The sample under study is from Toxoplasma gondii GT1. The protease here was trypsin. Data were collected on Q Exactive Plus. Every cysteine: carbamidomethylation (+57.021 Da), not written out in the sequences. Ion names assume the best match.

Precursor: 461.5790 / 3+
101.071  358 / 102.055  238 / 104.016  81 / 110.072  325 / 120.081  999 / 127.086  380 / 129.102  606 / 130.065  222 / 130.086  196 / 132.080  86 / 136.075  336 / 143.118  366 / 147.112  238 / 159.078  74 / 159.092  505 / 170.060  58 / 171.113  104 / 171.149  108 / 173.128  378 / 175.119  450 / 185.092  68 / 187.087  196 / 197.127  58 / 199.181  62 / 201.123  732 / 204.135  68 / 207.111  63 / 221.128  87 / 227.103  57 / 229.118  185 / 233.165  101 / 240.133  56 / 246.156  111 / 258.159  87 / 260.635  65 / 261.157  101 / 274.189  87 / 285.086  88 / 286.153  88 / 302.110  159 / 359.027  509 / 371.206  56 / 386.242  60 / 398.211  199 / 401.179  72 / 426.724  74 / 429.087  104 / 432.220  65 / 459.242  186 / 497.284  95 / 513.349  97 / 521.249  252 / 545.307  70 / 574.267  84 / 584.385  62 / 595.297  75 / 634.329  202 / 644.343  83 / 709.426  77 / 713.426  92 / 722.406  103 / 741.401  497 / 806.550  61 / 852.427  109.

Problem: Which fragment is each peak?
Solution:
ion	m/z
y1	147.112
y2	204.135
y3	261.157
y4	398.211
y5	497.284
y6	644.343
y7	741.401
y7^2	371.206
b2	286.153
b3	401.179
y1-18	129.102
y1-17	130.086
y8-17	852.427
y8-17^2	426.724
a2	258.159
PFVHGG internal	595.297
immonium Q	101.071
immonium H	110.072
immonium F	120.081
immonium W	159.092

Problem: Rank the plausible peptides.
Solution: VWDIQPFVHGGK
Estimated probability: 0.99

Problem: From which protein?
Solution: U5 snRNP-specific protein (TGGT1_310860, S7W8Z8), residues 259 to 270.

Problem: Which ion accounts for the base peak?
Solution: That peak, m/z 120.081, is immonium F: the immonium ion of phenylalanine.

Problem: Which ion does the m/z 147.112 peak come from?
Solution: m/z 147.112 is labelled y1, which refers to the last residue (K), charge 1+.

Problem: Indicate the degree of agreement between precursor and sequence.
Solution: The calculated m/z comes out at 461.5787, for an error of +0.7 ppm.